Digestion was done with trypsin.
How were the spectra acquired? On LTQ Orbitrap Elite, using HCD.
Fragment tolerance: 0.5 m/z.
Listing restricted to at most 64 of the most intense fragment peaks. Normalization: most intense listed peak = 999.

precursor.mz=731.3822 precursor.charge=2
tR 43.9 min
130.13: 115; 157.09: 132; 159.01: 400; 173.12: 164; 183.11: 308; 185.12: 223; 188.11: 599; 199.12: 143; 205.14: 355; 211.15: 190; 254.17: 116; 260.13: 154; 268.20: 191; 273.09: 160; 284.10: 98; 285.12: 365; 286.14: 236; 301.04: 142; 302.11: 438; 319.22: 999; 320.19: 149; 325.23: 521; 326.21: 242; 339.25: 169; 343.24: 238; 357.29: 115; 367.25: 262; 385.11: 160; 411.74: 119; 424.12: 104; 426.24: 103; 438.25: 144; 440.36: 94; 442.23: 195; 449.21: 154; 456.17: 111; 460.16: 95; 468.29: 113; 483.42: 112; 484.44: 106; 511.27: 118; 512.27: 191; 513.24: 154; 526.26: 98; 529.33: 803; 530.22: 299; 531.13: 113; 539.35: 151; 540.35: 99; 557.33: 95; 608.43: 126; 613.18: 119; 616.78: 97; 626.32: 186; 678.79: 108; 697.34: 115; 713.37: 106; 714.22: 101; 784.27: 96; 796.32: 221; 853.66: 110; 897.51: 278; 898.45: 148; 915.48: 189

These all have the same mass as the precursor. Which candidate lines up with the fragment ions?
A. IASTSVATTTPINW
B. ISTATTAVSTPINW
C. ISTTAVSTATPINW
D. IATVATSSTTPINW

Best fit: D
Matches (b and y ions) = 5 for A, 4 for B, 4 for C and 8 for D.

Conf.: very strong
Annotation:
157.09	a2+
159.01	imm(W)
185.12	b2+
188.11	y1-NH3+
205.14	y1+
268.20	b3-H2O+
302.11	y2-NH3+
319.22	y2+
357.29	a4+
367.25	b4-H2O+
438.25	b5-H2O+
511.27	y4-H2O+
512.27	y4-NH3+
529.33	y4+
530.22	y4+ 13C
539.35	b6-H2O+
557.33	b6+
626.32	b7-H2O+
713.37	b8-H2O+ or y6-H2O+
915.48	b10-H2O+